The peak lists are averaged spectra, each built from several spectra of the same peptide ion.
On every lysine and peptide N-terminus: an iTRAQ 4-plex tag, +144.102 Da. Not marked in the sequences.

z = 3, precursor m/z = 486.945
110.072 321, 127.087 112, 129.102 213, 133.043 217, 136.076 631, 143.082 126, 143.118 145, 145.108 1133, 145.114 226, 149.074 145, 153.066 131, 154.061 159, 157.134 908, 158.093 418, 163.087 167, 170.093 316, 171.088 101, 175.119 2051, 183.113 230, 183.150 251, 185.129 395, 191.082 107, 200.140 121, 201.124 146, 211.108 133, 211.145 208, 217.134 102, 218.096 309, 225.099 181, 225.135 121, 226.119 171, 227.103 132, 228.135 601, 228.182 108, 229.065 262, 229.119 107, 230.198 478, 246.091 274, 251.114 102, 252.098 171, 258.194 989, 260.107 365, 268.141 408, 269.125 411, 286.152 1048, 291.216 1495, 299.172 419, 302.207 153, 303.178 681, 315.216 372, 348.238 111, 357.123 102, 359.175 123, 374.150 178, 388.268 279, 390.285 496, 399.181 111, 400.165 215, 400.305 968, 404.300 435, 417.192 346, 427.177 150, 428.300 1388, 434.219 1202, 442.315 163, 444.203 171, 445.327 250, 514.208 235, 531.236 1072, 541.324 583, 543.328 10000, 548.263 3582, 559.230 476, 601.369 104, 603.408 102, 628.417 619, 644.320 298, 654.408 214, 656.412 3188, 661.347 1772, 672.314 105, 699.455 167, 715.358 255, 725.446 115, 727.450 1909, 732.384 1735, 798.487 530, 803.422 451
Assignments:
m/z 175.119: y1 +R
m/z 303.178: y2 +Q
m/z 434.219: y3 +M
m/z 548.263: y4 +N
m/z 661.347: y5 +L
m/z 732.384: y6 +A
m/z 803.422: y7 +A
m/z 258.194: b1 +I
m/z 315.216: b2 +G
m/z 428.300: b3 +L
m/z 543.328: b4 +D
m/z 656.412: b5 +L
m/z 727.450: b6 +A
m/z 798.487: b7 +A
m/z 158.093: y1-NH3
m/z 286.152: y2-NH3
m/z 417.192: y3-NH3
m/z 531.236: y4-NH3
m/z 644.320: y5-NH3
m/z 715.358: y6-NH3
m/z 230.198: a1
m/z 400.305: a3
m/z 628.417: a5
m/z 699.455: a6
m/z 143.082: internal AA
m/z 157.134: internal LA-CO
m/z 185.129: internal LA
m/z 200.140: internal LN-CO
m/z 201.124: internal LD-CO
m/z 218.096: internal NM-CO
m/z 228.135: internal LN
m/z 229.119: internal LD
m/z 246.091: internal NM
m/z 260.107: internal MQ
m/z 299.172: internal ALN
m/z 359.175: internal LNM
m/z 374.150: internal NMQ
m/z 145.108: intact tag
Top hit: IGLDLAALNMQR (0.99)
Molecular formula: C60[13C]3H111N18[15N]O18S | Intensity explained: 77% | Cleavages seen: 11 of 11 | Residues whose order the peaks leave open: none

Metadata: Sample source (organism): Plasmodium falciparum. These are HCD spectra.